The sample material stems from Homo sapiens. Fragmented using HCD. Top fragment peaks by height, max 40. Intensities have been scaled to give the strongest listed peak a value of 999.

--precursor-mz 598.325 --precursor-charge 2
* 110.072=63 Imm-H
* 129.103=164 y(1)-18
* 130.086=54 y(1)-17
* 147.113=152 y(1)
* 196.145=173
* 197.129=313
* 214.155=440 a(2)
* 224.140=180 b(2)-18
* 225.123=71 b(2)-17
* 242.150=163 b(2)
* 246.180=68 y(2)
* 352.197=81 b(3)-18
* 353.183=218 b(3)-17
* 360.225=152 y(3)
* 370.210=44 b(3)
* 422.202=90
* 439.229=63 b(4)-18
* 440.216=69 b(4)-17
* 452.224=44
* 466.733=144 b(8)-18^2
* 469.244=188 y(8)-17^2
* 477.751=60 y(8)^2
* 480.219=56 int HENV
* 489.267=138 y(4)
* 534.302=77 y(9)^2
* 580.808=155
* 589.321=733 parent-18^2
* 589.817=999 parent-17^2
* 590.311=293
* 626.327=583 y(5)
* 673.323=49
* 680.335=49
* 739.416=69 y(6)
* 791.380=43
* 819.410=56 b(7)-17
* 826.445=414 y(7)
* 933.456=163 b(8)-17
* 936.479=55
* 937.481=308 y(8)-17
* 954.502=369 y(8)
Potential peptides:
- QLQSIHENVK - 0.99
Molecular formula: C51H86N16O17; Calculated mass: 1194.6357 Da; Matched intensity: 83%; From protein: Nucleoporin p58/p45 (NUP58, Q9BVL2); Location: 402-411; Species: Homo sapiens; Order not fixed by the main ion series: none